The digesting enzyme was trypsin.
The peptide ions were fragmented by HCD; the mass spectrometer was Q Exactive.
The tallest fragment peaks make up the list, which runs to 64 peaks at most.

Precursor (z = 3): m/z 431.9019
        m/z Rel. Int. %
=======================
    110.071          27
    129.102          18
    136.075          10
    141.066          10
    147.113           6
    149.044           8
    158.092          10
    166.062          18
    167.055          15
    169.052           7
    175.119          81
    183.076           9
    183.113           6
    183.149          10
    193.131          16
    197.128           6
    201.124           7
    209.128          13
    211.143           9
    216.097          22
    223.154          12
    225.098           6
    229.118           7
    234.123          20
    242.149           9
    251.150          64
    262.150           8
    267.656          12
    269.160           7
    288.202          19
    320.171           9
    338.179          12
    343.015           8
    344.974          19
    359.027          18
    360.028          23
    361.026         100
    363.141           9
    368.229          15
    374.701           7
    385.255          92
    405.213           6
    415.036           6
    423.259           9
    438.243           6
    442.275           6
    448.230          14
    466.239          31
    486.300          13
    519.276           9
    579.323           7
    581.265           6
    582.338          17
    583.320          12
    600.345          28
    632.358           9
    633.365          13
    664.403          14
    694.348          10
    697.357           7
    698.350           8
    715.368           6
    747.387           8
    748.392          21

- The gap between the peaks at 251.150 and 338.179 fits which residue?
  The separation is 87.029, consistent with serine (S) at residue mass 87.032.

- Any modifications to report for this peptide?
  Modifications to report: none.

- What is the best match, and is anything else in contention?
  LHSQLDNTPLR, probability 0.99

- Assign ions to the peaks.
  Imm-H	110.071
y1-NH3	158.092
y1	175.119
internal-PL-CO	183.149
y3 2+	193.131
internal-LD-CO	201.124
internal-PL	211.143
internal-SQ	216.097
a2	223.154
internal-HS	225.098
internal-LD	229.118
internal-QL	242.149
b2	251.150
y2	288.202
b3-H2O	320.171
b3	338.179
y3-NH3	368.229
y3	385.255
a4	438.243
b4-H2O	448.230
b4	466.239
y4	486.300
b5	579.323
y5-H2O	582.338
y5-NH3	583.320
y5	600.345
b6	694.348
y6-H2O	697.357
y6-NH3	698.350
y6	715.368

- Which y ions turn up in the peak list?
  y1, y2, y3, y4, y5 and y6.